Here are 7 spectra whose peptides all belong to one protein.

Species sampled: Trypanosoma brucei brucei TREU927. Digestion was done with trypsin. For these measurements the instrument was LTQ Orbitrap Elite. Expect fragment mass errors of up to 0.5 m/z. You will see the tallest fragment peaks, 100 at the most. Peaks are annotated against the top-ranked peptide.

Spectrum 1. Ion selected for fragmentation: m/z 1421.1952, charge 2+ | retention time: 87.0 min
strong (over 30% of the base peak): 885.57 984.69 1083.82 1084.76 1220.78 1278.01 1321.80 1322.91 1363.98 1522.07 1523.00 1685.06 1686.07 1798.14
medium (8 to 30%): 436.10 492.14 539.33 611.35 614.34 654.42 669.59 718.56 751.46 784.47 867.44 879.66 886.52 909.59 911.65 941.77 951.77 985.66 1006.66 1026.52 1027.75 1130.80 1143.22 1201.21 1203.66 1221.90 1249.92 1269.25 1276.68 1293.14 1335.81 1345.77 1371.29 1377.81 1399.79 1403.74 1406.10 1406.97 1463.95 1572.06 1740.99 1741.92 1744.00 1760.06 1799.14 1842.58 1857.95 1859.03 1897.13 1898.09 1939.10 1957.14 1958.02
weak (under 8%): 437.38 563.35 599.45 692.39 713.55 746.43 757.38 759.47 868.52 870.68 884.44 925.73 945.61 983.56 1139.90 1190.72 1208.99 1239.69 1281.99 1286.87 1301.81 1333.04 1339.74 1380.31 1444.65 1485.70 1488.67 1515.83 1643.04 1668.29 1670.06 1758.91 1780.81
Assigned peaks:
  599.45 y4+
  713.55 y5+ +N
  784.47 y6+ +A
  885.57 y7+ +T
  984.69 y8+ +V
  1083.82 y9+ +V
  1220.78 y10+ +H
  1321.80 y11+ +T
  1522.07 y13+ +VT
  1685.06 y14+ +Y
  1798.14 y15+ +L
  1897.13 y16+ +V
  1006.66 y17++ +D
  1143.22 y20++ +SAD
  1278.01 y23++ +GVL
  1363.98 y25++ +GD
  945.61 b10+
  1758.91 b17+
  1857.95 b18+ +V
  1957.14 b19+ +V
  1203.66 y10-NH3+
  539.33 b6-H2O+
  1026.52 b11-H2O+
  1740.99 b17-H2O+
  1939.10 b19-H2O+
  886.52 y7+ isotope
  985.66 y8+ isotope
  1084.76 y9+ isotope
  1221.90 y10+ isotope
  1322.91 y11+ isotope
  1686.07 y14+ isotope
  1741.92 b17-H2O+ isotope
  1799.14 y15+ isotope
  1859.03 b18+ isotope
  1898.09 y16+ isotope
  1958.02 b19+ isotope
Peptide call: DGDGVLSADDVLYVTTHVVTANFYNR
Match confidence: good

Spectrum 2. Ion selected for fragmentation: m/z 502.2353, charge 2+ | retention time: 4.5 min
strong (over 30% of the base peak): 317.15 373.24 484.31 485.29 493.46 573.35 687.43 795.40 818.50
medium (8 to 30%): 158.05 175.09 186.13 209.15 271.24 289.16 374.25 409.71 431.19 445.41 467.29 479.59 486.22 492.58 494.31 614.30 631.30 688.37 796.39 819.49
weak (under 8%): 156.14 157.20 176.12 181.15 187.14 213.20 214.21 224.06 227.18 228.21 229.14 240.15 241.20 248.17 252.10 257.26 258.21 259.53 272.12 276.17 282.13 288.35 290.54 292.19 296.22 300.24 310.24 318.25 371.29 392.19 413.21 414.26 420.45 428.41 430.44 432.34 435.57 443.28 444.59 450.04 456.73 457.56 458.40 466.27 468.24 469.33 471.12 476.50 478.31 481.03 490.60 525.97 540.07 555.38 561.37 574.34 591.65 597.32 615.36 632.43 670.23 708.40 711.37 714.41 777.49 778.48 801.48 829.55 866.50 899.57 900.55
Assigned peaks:
  175.09 y1+ +R
  276.17 y2+ +T
  373.24 y3+ +P
  573.35 y5+ +AE
  687.43 y6+ +N
  818.50 y7+ +M
  409.71 y7++
  445.41 y8++ +A
  186.13 b2+ +NA
  317.15 b3+ +M
  431.19 b4+ +N
  631.30 b6+ +AE
  258.21 y2-H2O+
  555.38 y5-H2O+
  413.21 b4-H2O+
  414.26 b4-NH3+
  614.30 b6-NH3+
  711.37 b7-NH3+
  289.16 a3+
  158.05 a2+ or y1-NH3+
  484.31 b5-H2O+ or y4-H2O+
  493.46 precursor-H2O++
  374.25 y3+ isotope
  432.34 b4+ isotope
  574.34 y5+ isotope
  615.36 b6-NH3+ isotope
  632.43 b6+ isotope
  688.37 y6+ isotope
  819.49 y7+ isotope
Peptide call: NAMNAEPTR
Match confidence: firm

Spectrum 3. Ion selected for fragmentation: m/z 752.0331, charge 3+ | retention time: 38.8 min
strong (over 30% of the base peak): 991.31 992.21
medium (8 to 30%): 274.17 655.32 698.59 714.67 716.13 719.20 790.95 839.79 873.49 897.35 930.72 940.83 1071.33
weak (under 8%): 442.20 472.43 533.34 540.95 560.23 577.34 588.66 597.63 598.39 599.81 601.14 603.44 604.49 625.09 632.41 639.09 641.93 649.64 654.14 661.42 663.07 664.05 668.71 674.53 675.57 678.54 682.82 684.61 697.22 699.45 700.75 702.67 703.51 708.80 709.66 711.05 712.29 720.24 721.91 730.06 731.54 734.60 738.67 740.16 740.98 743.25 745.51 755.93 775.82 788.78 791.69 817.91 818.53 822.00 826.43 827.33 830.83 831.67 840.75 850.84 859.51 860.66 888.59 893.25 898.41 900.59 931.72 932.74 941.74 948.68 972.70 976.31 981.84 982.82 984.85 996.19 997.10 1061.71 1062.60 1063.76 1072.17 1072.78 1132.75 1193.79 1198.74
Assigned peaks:
  472.43 y4+
  603.44 y5+ +M
  674.53 y6+ +A
  745.51 y7+ +A
  859.51 y8+ +N
  930.72 y9+ +A
  1061.71 y10+ +M
  1198.74 y11+ +H
  719.20 y13++ +TH
  839.79 y15++ +QL
  897.35 y16++ +D
  940.83 y17++ +S
  991.31 y18++ +T
  1071.33 y19++ +C[+57.0215]
  714.67 y19+++
  274.17 b2+ +IC[+57.0215]
  577.34 b5+ +TSD
  818.53 b7+ +QL
  1193.79 b10+ +THH
  698.59 b12++ +MA
  790.95 b14++ +NA
  655.32 y18-H2O+++
  604.49 y5+ isotope
  675.57 y6+ isotope
  860.66 y8+ isotope
  931.72 y9+ isotope
Peptide call: IC[+57.0215]TSDQLTHHMANAAMIAIR
Match confidence: firm

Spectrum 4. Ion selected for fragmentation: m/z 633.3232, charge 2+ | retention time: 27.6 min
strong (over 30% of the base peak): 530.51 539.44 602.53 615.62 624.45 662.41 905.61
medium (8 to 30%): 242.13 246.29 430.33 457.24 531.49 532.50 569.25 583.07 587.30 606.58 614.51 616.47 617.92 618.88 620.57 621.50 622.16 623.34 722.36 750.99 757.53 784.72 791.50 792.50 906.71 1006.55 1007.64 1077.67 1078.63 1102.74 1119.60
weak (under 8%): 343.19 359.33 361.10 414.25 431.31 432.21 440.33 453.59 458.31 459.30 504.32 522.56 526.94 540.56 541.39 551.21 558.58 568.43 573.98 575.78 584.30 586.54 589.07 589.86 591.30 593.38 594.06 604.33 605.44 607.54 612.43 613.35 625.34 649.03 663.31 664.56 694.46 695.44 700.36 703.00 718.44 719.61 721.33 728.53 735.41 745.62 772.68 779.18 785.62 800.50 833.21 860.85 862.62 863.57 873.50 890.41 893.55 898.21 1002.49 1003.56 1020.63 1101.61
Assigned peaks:
  246.29 y2+ +VK
  359.33 y3+ +L
  430.33 y4+ +A
  662.41 y6+ +MT
  791.50 y7+ +E
  905.61 y8+ +N
  1006.55 y9+ +T
  1077.67 y10+ +A
  539.44 y10++
  583.07 y11++ +S
  604.33 b6+
  735.41 b7+ +M
  1020.63 b10+ +TAL
  1119.60 b11+ +V
  530.51 y10-H2O++
  242.13 b3-H2O+
  343.19 b4-H2O+
  457.24 b5-H2O+
  587.30 b6-NH3+
  890.41 b9-NH3+
  1002.49 b10-H2O+
  1101.61 b11-H2O+
  624.45 precursor-H2O++
  431.31 y4+ isotope
  663.31 y6+ isotope
  792.50 y7+ isotope
  906.71 y8+ isotope
  1007.64 y9+ isotope
  1078.63 y10+ isotope
Peptide call: TSATNEMTALVK
Match confidence: firm

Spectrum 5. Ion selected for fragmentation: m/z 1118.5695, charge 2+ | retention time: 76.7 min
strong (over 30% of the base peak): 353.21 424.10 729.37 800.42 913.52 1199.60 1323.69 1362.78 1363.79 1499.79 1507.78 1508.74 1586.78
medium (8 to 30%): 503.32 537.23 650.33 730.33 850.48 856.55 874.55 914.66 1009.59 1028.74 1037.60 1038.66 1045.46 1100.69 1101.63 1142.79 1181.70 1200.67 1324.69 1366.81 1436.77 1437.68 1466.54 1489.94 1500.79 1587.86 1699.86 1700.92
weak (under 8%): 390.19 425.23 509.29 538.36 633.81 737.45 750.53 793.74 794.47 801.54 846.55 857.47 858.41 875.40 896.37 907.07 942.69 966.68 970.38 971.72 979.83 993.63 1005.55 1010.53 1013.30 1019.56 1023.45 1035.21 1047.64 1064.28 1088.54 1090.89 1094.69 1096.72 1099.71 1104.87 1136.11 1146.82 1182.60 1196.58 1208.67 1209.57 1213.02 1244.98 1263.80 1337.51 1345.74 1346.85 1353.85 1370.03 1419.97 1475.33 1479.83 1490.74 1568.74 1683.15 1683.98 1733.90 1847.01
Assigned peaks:
  390.19 y3+ +SQR
  503.32 y4+ +L
  729.37 y6+ +PE
  800.42 y7+ +A
  913.52 y8+ +L
  1028.74 y9+ +D
  1142.79 y10+ +N
  1199.60 y11+ +G
  1362.78 y12+ +Y
  1499.79 y13+ +H
  750.53 y13++
  1586.78 y14+ +S
  1699.86 y15+ +L
  850.48 y15++
  907.07 y16++ +L
  942.69 y17++ +A
  353.21 b3+ +[-17.0265]-QLQ
  424.10 b4+ +A
  537.23 b5+ +L
  650.33 b6+ +L
  737.45 b7+ +S
  874.55 b8+ +H
  1037.60 b9+ +Y
  1094.69 b10+ +G
  1208.67 b11+ +N
  1323.69 b12+ +D
  1436.77 b13+ +L
  1507.78 b14+ +A
  1733.90 b16+ +PE
  1847.01 b17+ +L
  1181.70 y11-H2O+
  1345.74 y12-NH3+
  1568.74 y14-H2O+
  856.55 b8-H2O+
  1019.56 b9-H2O+
  509.29 a5+
  846.55 a8+
  1009.59 a9+
  1479.83 a14+
  425.23 b4+ isotope
  538.36 b5+ isotope
  730.33 y6+ isotope
  801.54 y7+ isotope
  875.40 b8+ isotope
  914.66 y8+ isotope
  1038.66 b9+ isotope
  1200.67 y11+ isotope
  1209.57 b11+ isotope
  1324.69 b12+ isotope
  1346.85 y12-NH3+ isotope
  1363.79 y12+ isotope
  1437.68 b13+ isotope
  1500.79 y13+ isotope
  1508.74 b14+ isotope
  1587.86 y14+ isotope
  1700.92 y15+ isotope
Peptide call: [-17.0265]-QLQALLSHYGNDLAPELSQR
Match confidence: firm

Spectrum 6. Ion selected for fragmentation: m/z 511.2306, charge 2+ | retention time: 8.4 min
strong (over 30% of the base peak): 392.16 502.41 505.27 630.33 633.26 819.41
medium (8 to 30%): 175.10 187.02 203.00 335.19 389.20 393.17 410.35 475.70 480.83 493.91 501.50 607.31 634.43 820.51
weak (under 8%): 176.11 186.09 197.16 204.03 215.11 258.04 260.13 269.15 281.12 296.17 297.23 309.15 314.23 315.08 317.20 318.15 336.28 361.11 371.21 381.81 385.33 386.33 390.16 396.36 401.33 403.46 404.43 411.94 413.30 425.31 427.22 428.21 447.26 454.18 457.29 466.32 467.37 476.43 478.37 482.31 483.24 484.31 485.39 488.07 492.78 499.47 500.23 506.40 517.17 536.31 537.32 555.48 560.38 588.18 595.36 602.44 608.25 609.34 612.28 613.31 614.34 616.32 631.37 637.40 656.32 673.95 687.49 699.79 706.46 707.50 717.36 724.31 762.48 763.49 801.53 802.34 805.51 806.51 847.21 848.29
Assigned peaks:
  335.19 y2+ +C[+57.0215]R
  392.16 y3+ +G
  505.27 y4+ +I
  633.26 y5+ +Q
  762.48 y6+ +E
  819.41 y7+ +G
  410.35 y7++
  475.70 y8++ +M
  203.00 b2+ +AM
  260.13 b3+ +G
  389.20 b4+ +E
  517.17 b5+ +Q
  630.33 b6+ +I
  616.32 y5-NH3+
  371.21 b4-H2O+
  500.23 b5-NH3+
  612.28 b6-H2O+
  175.10 y1+ or a2+
  502.41 precursor-H2O++
  390.16 b4+ isotope
  393.17 y3+ isotope
  506.40 y4+ isotope
  631.37 b6+ isotope
  634.43 y5+ isotope
  763.49 y6+ isotope
  820.51 y7+ isotope
Peptide call: AMGEQIGC[+57.0215]R
Match confidence: firm

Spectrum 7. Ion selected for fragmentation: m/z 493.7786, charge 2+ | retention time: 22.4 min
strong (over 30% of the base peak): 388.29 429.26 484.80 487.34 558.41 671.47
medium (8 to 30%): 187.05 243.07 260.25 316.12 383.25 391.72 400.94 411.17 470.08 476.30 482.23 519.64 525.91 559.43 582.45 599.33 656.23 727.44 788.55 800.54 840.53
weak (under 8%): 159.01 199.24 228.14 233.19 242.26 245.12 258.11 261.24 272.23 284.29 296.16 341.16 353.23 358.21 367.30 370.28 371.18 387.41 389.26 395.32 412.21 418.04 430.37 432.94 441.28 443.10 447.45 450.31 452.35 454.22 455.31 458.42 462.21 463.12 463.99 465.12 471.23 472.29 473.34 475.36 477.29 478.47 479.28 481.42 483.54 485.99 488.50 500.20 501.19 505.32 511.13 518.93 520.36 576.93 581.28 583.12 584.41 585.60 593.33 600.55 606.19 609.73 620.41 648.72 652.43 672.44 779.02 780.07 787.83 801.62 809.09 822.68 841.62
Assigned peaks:
  260.25 y2+ +LK
  388.29 y3+ +Q
  487.34 y4+ +V
  558.41 y5+ +A
  671.47 y6+ +L
  800.54 y7+ +E
  400.94 y7++
  187.05 b2+ +AD
  316.12 b3+ +E
  429.26 b4+ +L
  500.20 b5+ +A
  599.33 b6+ +V
  727.44 b7+ +Q
  840.53 b8+ +L
  242.26 y2-H2O+
  370.28 y3-H2O+
  411.17 b4-H2O+
  482.23 b5-H2O+
  484.80 precursor-H2O++
  389.26 y3+ isotope
  412.21 b4-H2O+ isotope
  430.37 b4+ isotope
  488.50 y4+ isotope
  559.43 y5+ isotope
  672.44 y6+ isotope
  801.62 y7+ isotope
  841.62 b8+ isotope
Peptide call: ADELAVQLK
Match confidence: firm

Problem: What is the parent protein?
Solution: Mitochondrial RNA binding complex 1 subunit domain-containing protein (Tb07.29K4.480, Q57VS6).

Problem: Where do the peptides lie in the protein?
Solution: ADELAVQLK (133-141), TSATNEMTALVK (167-178), DGDGVLSADDVLYVTTHVVTANFYNR (230-255), ICTSDQLTHHMANAAMIAIR (385-404), NAMNAEPTR (416-424), AMGEQIGCR (429-437), QLQALLSHYGNDLAPELSQR (508-527).

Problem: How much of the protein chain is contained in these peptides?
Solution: Out of 543 residues, 105; that is 19%.